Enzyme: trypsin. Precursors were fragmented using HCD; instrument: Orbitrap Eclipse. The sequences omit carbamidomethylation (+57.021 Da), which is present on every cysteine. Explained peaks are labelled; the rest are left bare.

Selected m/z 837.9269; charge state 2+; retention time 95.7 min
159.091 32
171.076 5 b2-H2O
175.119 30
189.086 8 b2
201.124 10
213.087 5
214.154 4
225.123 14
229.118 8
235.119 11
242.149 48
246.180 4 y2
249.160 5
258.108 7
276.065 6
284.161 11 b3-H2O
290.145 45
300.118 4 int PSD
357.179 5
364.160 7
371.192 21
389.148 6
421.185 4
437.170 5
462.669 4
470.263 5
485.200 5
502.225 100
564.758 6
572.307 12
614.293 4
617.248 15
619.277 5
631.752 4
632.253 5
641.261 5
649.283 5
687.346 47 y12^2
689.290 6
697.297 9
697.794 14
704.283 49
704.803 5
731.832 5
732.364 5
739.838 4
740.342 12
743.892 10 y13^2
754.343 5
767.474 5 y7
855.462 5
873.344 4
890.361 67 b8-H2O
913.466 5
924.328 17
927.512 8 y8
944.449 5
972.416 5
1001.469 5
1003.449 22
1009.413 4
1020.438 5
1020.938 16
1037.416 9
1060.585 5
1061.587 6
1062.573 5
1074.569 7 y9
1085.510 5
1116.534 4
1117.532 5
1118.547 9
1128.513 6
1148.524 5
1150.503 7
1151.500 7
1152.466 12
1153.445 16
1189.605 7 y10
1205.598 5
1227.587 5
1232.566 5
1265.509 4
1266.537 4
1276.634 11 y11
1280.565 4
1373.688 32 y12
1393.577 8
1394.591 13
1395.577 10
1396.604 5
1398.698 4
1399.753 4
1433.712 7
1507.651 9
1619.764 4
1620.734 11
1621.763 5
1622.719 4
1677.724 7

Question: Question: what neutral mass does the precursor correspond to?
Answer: It is 1673.839 Da, since (m/z − 1.00728) × 2 gives that value.

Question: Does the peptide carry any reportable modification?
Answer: Modifications to report: none.

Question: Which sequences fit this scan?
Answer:
1. STLPSDFCGLTHLVK (prob. 0.99)

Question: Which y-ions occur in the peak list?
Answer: y2, y7, y8, y9, y10, y11, y12 and y13.

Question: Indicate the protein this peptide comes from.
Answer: Leucine-rich repeat-containing protein 59 (H671_7g18386, A0A061I360), residues 138 to 152 (not unique: other genes encoding it, 1).

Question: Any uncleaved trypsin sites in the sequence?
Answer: No, none.